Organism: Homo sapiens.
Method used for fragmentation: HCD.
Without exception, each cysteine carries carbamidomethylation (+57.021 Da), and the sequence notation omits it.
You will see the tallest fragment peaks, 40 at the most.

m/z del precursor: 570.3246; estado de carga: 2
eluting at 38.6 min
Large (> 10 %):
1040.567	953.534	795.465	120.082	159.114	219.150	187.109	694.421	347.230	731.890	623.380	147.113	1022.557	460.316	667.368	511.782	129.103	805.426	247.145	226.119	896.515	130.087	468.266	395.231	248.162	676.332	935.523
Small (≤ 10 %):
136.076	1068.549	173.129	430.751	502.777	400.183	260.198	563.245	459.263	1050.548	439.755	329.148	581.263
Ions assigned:
- 147.113: y(1)
- 260.198: y(2)
- 347.230: y(3)
- 460.316: y(4)
- 623.380: y(5)
- 694.421: y(6)
- 795.465: y(7)
- 896.515: y(8)
- 953.534: y(9)
- 1040.567: y(10)
- 187.109: b(2)
- 129.103: y(1)-18
- 130.087: y(1)-17
- 439.755: y(8)-18^2
- 935.523: y(9)-18
- 468.266: y(9)-18^2
- 1022.557: y(10)-18
- 511.782: y(10)-18^2
- 226.119: b(3)-18
- 159.114: a(2)
- 136.076: immonium Y
Proposed peptides:
#1 VSGTTAYISLK - 99%
PTMs: none; Elemental formula: C51H86N12O17; Monoisotopic mass: 1138.6234 Da; Backbone bonds with an ion: 10 of 10; From protein: Prostaglandin reductase 3 (PTGR3, Q8N4Q0); Residues: 155-165; Order not shown by the fragments: none